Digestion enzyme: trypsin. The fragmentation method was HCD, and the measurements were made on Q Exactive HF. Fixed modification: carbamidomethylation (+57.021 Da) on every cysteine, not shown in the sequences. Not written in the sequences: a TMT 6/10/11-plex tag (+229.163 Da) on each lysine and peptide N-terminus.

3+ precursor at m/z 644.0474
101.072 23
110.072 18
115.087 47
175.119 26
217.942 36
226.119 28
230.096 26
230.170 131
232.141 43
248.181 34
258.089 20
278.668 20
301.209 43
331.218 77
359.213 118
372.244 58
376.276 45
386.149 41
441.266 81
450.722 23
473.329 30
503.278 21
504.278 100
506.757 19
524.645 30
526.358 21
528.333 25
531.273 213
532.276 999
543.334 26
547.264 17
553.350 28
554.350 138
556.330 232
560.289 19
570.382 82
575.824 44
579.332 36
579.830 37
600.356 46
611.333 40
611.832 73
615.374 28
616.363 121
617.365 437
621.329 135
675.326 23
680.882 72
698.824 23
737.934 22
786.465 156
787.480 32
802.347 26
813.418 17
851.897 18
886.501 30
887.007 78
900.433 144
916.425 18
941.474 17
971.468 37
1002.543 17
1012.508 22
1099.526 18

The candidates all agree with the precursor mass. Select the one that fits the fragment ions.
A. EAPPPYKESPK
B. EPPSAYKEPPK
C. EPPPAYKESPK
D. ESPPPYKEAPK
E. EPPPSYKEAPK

B (EPPSAYKEPPK). For the b and y ions, the match counts are 4 for A, 8 for B, 5 for C, 4 for D and 5 for E.

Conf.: 99%
Peaks accounted for: 786.465 y10++ | 230.170 tag ion | 616.363 b7++ | 359.213 b1 | 570.382 y3 | 331.218 a1 | 680.882 b8++ | 376.276 y1 | 473.329 y2 | 524.645 y10+++ | 737.934 y9++